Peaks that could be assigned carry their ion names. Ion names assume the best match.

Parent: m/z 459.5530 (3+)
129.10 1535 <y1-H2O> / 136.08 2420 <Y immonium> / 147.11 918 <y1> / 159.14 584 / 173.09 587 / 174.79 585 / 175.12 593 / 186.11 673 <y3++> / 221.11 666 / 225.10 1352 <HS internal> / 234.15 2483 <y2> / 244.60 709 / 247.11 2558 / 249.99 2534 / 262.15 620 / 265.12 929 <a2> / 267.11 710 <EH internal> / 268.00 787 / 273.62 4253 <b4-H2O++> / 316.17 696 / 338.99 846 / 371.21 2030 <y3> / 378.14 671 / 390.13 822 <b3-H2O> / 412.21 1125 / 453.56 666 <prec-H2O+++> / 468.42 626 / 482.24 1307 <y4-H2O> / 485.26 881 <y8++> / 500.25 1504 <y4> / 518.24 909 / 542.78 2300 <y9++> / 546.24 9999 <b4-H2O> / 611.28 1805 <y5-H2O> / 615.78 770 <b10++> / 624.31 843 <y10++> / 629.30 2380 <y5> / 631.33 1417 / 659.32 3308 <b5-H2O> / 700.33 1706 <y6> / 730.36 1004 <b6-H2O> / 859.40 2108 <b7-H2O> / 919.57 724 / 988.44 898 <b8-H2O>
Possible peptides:
- EYDRLAEEHSK, 0.99
Modified residues: none | Precursor error: +0.3 ppm | Share of listed intensity explained: 74% | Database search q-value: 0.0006

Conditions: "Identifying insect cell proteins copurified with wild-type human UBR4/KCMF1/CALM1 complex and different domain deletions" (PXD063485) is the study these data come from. Sample species: Trichoplusia ni. Conditions of this sample: strain: High Five cells; material: purified recombinant human UBR4/KCMF1/CALM1 complex with copurified insect proteins; extract: HisTrap affinity and size-exclusion purification. The proteins had been digested by trypsin. Acquisition: HCD on Orbitrap Exploris 480.